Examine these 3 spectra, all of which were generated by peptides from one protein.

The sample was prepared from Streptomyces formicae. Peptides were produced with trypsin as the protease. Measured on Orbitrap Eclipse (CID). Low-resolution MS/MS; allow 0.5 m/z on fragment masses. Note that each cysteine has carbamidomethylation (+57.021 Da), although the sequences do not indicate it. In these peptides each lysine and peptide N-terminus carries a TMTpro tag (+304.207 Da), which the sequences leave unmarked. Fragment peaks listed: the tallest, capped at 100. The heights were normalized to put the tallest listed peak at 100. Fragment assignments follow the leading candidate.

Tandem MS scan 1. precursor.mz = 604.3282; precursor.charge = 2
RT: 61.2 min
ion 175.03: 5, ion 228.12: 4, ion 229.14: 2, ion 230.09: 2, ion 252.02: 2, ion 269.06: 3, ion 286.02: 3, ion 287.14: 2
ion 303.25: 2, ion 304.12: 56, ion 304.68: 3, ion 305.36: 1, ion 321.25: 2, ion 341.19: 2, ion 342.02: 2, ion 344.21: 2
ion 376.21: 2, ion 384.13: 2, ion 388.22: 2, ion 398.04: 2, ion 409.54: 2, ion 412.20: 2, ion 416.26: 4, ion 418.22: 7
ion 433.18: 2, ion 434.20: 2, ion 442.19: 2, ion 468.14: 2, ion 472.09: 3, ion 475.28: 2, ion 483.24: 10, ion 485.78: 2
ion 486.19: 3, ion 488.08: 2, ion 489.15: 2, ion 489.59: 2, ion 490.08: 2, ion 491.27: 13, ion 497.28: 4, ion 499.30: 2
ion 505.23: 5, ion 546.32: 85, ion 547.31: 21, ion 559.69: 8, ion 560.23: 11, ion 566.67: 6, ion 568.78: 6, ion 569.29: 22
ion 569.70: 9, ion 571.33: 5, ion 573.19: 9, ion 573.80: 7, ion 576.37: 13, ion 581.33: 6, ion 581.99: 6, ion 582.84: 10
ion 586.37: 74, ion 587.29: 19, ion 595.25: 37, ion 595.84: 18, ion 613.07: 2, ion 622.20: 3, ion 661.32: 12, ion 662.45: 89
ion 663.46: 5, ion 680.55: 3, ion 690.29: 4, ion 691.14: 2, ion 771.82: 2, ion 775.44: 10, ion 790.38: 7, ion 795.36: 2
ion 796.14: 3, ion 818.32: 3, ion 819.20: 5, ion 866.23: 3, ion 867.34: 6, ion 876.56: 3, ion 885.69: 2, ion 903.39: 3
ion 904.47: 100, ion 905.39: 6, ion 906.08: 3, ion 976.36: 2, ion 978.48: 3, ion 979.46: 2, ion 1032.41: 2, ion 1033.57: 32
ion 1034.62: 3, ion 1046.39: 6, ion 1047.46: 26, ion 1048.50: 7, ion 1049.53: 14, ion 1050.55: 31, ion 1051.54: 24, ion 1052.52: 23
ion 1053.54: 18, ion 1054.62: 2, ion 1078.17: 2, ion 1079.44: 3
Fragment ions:
175.03  y(1)
304.12  y(2)
416.26  y(3)-NH3
418.22  b(1)
433.18  y(3)
546.32  y(4)
547.31  b(2)
595.25  precursor-H2O²⁺
661.32  y(5)
662.45  b(3)
663.46  b(3) 13C
775.44  b(4)
790.38  y(6)
904.47  b(5)
905.39  b(5) 13C
1033.57  b(6)
1034.62  b(6) 13C
Interpretation: LEDLEER
Certainty: 0.99
Alternative assignments: none

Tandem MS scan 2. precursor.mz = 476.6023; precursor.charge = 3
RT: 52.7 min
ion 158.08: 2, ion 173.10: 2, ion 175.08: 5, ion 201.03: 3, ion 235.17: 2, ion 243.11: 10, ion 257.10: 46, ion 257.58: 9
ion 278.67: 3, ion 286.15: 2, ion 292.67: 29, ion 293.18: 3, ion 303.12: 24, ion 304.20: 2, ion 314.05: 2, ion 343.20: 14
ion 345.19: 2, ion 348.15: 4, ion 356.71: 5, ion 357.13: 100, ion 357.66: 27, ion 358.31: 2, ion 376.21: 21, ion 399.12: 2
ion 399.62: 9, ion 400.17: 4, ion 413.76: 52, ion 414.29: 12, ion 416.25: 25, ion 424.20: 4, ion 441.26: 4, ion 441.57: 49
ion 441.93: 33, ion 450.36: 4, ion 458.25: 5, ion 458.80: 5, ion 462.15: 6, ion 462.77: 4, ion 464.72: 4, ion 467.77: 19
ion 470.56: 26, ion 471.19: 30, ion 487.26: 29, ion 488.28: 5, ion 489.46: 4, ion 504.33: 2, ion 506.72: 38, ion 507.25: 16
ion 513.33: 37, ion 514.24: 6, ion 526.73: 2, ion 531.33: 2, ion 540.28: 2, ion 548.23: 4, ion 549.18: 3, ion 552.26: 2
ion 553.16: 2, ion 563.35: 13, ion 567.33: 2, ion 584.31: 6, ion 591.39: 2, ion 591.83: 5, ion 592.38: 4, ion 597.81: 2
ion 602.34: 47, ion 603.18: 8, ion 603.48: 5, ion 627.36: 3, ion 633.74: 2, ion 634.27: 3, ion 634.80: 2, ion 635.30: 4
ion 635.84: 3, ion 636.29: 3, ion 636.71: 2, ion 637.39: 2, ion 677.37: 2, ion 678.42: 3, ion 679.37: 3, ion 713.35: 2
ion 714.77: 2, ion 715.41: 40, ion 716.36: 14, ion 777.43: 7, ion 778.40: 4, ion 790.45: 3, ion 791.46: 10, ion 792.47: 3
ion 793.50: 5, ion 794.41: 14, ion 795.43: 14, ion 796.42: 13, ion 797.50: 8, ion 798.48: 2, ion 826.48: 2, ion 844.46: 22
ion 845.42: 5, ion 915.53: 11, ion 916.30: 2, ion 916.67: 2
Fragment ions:
175.08  y(1)
257.10  b(2)²⁺
286.15  y(3)-NH3
292.67  b(3)²⁺ or y(6)-H2O²⁺
303.12  y(3)
357.13  b(4)²⁺
376.21  b(1)
413.76  b(5)²⁺
416.25  y(4)
458.25  y(9)²⁺
470.56  precursor-H2O³⁺
487.26  y(5)
488.28  y(5) 13C
506.72  b(7)²⁺
513.33  b(2)
514.24  b(2) 13C
526.73  y(10)²⁺
563.35  b(8)²⁺
584.31  b(3)
591.83  b(9)²⁺
602.34  y(6)
603.18  y(6) 13C
627.36  b(10)²⁺
713.35  b(4)
715.41  y(7)
716.36  y(7) 13C
826.48  b(5)
844.46  y(8)
845.42  y(8) 13C
915.53  y(9)
Interpretation: AHAELDALGAR
Certainty: 0.99
Alternative assignments: none

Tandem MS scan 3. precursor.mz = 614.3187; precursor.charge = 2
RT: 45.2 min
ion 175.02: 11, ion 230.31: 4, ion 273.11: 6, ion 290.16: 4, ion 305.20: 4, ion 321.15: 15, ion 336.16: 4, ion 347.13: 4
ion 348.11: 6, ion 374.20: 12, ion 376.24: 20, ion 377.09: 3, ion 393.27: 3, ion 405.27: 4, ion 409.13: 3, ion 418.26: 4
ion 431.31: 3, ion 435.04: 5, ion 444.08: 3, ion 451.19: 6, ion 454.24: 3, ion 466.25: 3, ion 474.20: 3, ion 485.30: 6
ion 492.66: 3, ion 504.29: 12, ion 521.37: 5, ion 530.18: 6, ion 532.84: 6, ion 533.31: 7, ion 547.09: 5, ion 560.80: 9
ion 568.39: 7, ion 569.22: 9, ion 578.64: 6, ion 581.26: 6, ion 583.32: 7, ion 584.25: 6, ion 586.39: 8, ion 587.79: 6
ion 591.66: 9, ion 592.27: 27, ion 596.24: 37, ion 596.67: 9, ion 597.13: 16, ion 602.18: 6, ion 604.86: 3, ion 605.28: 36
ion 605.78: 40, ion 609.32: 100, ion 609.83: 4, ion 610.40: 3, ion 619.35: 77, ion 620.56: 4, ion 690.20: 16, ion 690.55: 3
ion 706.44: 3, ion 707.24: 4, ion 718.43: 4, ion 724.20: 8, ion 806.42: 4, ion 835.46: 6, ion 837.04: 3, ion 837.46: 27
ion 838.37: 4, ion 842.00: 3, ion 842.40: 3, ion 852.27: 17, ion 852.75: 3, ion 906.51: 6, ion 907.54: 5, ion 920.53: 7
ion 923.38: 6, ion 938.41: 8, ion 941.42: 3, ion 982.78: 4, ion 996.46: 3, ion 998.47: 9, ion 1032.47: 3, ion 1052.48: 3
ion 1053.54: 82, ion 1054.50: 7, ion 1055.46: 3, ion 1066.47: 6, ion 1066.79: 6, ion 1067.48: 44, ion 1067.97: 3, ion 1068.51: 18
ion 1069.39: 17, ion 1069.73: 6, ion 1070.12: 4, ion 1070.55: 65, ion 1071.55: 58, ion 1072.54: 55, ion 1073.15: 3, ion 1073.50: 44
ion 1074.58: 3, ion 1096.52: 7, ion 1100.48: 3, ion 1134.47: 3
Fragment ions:
175.02  y(1)
273.11  y(2)-NH3
290.16  y(2)
374.20  y(3)-NH3
376.24  b(1)
377.09  b(1) 13C
504.29  b(2)
592.27  y(5)-NH3
605.78  precursor-H2O²⁺
609.32  y(5)
619.35  b(3)
724.20  y(6)
837.46  b(5)
838.37  b(5) 13C
852.27  y(7)
920.53  b(6)-H2O
938.41  b(6)
1053.54  b(7)
1054.50  b(7) 13C
Interpretation: AQDAFTDR
Certainty: 0.99
Alternative assignments: none

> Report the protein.
ATPase component of ABC transporter (KY5_0005c, A0A291QNM4).

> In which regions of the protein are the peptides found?
AHAELDALGAR (109-119), LEDLEER (120-126), AQDAFTDR (154-161).

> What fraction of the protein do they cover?
Coverage = 26/577 residues = 5%.